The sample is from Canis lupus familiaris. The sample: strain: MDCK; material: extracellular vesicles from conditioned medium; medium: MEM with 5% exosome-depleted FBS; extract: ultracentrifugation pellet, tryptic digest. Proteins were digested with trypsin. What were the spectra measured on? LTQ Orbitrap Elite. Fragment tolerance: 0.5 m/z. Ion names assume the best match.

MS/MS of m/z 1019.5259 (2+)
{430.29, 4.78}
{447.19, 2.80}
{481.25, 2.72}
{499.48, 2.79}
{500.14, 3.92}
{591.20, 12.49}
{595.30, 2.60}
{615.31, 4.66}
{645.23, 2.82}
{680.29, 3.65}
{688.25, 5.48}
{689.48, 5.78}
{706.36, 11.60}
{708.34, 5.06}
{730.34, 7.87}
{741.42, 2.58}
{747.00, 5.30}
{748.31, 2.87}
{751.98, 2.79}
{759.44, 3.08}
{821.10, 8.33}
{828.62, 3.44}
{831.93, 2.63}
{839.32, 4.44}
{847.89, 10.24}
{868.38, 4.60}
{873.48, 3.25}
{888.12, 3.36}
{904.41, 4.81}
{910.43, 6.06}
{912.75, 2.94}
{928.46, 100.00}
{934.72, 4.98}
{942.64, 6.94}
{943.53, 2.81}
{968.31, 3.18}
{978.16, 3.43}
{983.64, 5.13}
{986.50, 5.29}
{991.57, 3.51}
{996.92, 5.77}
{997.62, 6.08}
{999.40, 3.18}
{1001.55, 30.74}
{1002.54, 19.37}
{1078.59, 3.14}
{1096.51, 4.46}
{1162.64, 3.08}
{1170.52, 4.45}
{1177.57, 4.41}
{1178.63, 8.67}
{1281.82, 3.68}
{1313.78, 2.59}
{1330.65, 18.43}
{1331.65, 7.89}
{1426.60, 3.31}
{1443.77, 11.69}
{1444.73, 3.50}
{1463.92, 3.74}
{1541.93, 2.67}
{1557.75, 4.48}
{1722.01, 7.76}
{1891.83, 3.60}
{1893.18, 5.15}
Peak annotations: y_4+ 430.29, y_8+ 828.62, y_9+ +N 942.64, y_12+ +C[Carbamidomethyl]EV 1330.65, y_13+ +I 1443.77, y_14+ +N 1557.75, y_15++ +H 847.89, y_16++ +E 912.75, b_4+ 481.25, b_5+ +N 595.30, b_6+ +I 708.34, b_7+ +C[Carbamidomethyl] 868.38, b_8+ +E 997.62, b_9+ +V 1096.51, b_15+ 1722.01, b_17+ +GL 1891.83, y_12-NH3+ 1313.78, b_9-H2O+ 1078.59, a_6+ 680.29, y_9+ isotope 943.53, y_12+ isotope 1331.65, y_13+ isotope 1444.73
Interpretation: LTEHNIC[Carbamidomethyl]EVNGQNVIGLK
Assignment confidence: firm
Modifications: carbamidomethylation on C7
Explained intensity: 27%
Cleavages seen: 12 of 17
Cleavage: one end was not made by the enzyme
Order not shown by the fragments: L1-T2, G11-V14, G16-L17